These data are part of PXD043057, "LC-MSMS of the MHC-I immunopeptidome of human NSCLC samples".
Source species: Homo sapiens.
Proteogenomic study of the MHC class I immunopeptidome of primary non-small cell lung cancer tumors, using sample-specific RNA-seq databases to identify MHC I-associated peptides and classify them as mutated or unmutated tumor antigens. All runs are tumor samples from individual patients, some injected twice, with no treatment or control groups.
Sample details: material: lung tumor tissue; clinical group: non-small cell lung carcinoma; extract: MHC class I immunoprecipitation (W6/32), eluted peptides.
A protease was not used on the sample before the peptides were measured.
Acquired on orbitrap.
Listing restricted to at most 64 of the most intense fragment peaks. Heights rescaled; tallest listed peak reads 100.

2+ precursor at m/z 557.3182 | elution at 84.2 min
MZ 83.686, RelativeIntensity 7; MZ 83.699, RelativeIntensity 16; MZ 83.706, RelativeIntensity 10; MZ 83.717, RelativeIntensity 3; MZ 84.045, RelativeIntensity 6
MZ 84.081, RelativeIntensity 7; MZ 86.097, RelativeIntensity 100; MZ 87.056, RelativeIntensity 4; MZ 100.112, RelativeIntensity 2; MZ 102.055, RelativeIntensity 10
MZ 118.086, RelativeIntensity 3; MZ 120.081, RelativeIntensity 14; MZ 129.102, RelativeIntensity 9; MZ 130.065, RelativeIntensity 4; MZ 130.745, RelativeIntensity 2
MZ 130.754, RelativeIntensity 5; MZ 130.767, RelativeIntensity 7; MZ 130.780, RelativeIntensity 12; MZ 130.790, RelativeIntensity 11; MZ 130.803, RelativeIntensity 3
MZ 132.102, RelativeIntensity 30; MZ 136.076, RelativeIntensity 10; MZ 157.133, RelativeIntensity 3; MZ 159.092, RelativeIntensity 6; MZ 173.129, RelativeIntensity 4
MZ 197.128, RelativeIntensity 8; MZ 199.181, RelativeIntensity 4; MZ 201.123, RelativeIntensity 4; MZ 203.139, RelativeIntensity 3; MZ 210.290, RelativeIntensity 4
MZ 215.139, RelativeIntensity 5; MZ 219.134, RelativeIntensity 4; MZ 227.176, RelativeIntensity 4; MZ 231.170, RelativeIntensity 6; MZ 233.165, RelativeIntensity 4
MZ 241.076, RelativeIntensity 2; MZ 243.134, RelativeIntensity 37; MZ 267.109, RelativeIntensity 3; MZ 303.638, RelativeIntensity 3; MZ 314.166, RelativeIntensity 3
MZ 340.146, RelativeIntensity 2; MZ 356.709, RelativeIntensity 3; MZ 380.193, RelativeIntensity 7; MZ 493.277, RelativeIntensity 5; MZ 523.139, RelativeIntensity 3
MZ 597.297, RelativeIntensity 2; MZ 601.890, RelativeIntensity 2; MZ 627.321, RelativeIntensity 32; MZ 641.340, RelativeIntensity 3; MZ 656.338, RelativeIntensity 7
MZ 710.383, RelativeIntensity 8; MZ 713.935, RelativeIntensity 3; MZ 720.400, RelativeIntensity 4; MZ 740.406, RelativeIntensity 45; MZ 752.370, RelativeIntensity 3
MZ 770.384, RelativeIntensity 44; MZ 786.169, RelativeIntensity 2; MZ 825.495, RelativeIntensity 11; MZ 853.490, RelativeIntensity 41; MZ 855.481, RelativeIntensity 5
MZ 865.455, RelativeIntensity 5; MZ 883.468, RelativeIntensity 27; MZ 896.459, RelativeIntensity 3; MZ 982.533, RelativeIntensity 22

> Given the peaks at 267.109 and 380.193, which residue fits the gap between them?
Between the peaks lies a gap of 113.084, matching leucine or isoleucine (L/I), for which the residue mass is 113.084.

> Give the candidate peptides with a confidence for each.
EHILYNLVL [98%]

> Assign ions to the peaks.
84.045 [imm(E-H2O)] | 86.097 [imm(L/I)] | 87.056 [imm(N)] | 102.055 [a1] | 132.102 [y1] | 136.076 [imm(Y)] | 199.181 [IL-CO internal] | 227.176 [IL internal] | 231.170 [y2] | 267.109 [b2] | 380.193 [b3] | 493.277 [b4] | 656.338 [b5] | 752.370 [b6-H2O] | 770.384 [b6] | 865.455 [b7-H2O] | 883.468 [b7] | 982.533 [b8]

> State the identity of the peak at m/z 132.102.
m/z 132.102 corresponds to y1, i.e. the last residue (L), charge 1+.

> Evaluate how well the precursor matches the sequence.
The calculated m/z is 557.3188, so the error is -1.0 ppm.

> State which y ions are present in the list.
y1 and y2.